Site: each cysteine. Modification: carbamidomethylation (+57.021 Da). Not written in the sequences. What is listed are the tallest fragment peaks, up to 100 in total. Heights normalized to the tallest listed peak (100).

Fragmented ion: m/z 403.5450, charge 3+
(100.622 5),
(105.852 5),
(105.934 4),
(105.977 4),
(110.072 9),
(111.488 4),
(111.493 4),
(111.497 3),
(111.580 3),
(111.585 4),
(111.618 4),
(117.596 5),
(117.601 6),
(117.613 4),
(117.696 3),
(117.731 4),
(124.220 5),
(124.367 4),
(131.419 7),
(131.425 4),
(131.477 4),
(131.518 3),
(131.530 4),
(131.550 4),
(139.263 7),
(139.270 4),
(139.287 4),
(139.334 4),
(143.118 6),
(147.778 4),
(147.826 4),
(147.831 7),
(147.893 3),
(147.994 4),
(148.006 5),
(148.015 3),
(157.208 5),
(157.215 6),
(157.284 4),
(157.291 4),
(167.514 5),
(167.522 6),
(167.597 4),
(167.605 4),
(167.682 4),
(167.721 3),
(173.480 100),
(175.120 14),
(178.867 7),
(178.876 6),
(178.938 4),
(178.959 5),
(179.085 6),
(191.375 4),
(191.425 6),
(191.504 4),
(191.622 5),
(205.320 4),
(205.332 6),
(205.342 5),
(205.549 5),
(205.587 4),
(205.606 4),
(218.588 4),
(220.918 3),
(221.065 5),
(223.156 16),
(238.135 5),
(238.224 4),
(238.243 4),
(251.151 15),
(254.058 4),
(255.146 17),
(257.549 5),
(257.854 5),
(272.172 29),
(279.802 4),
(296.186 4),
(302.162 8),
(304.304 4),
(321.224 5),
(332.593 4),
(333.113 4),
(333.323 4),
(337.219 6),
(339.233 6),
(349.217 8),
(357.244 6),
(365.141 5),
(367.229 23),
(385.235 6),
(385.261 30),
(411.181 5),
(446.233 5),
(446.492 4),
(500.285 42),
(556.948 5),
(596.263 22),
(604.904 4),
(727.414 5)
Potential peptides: {"HICAGGIDLPR": "secure, 99%"}
Modified residues: only the fixed ones
Chemical formula: C51H85N17O15S
Monoisotopic mass: 1207.6132 Da
Cleavages seen: 8 of 10
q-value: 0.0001
Protein's organism: Nitratidesulfovibrio vulgaris
Stretches of unproven order: H1-I2
Interpreted peaks: y1 = 175.120; y2 = 272.172; y3 = 385.261; y4 = 500.285; y7 = 727.414; b2 = 251.151; b3 = 411.181; b6 = 596.263; y2-NH3 = 255.146; a2 = 223.156; Imm-H = 110.072

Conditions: The sample originates from Nitratidesulfovibrio vulgaris str. Hildenborough. Conditions of this sample: strain: Hildenborough DSM 644; material: whole cell pellet; treatment: no sulfamethoxazole; dose: 0 µM; medium: hydrogen, acetate, sulfate; time: day 31, late stationary phase; extract: tryptic digest of crude extract. Digest: trypsin. Note that the data were acquired on Orbitrap Fusion with HCD fragmentation.